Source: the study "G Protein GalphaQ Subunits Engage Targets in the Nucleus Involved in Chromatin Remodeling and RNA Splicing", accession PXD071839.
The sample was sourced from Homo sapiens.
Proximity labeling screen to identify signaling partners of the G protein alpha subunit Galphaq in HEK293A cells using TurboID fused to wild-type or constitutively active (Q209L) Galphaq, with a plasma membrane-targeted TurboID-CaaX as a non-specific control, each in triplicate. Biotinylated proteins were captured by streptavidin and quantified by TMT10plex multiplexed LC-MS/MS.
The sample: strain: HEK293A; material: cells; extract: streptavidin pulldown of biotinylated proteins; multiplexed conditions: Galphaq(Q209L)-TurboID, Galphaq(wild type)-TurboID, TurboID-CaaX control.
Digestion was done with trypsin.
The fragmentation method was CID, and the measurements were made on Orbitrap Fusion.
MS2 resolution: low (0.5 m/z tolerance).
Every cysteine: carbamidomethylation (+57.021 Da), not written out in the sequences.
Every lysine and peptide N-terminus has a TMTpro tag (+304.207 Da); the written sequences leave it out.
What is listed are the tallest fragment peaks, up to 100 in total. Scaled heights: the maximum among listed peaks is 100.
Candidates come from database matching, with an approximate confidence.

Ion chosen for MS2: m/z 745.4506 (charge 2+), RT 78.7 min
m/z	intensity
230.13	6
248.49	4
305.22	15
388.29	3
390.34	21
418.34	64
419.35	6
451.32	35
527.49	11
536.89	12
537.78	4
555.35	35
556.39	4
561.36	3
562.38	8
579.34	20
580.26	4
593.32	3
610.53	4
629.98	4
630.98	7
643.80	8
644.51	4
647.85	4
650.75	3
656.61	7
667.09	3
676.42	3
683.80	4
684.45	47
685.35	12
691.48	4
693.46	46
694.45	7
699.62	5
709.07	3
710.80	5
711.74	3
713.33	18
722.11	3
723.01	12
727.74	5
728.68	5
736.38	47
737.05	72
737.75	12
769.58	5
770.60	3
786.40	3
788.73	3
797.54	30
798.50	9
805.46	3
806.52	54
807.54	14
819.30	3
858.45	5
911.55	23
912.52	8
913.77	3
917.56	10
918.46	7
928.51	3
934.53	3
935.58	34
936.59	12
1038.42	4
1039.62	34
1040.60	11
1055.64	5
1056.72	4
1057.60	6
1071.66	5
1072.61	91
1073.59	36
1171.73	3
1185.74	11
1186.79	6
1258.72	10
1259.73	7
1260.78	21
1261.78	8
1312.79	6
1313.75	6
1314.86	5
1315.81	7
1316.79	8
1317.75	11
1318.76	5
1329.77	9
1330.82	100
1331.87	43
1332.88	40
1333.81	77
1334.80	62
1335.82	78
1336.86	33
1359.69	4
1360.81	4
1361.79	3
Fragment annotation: y_1 451.32 | y_2 579.34 | y_3 693.46 | y_4 806.52 | y_5 935.58 | y_6 1072.61 | y_6++ 536.89 | b_1 418.34 | b_2 555.35 | b_3 684.45 | b_4 797.54 | b_5 911.55 | b_6 1039.62 | y_2-H2O 561.36 | y_2-NH3 562.38 | y_3-NH3 676.42 | y_5-H2O 917.56 | y_6-NH3 1055.64 | a_1 390.34 | a_2 527.49 | precursor-H2O++ 736.38 | b_1 isotope 419.35 | b_2 isotope 556.39 | y_2 isotope 580.26 | b_3 isotope 685.35 | y_3 isotope 694.45 | b_4 isotope 798.50 | y_4 isotope 807.54 | b_5 isotope 912.52 | y_5 isotope 936.59 | b_6 isotope 1040.60 | y_6-NH3 isotope 1056.72 | y_6 isotope 1073.59
Putative IDs: {"LHELNQK": 0.99}
Molecular formula: C54[13C]14H114N14[15N]4O18
Mass error: -2.9 ppm
Explained intensity: 47%
Bonds covered: 6 of 6
Protein: Spectrin alpha chain, non-erythrocytic 1 (SPTAN1, Q13813)
Residues: 865-871
Observed mass: 1488.887 Da
Residues whose order the peaks leave open: none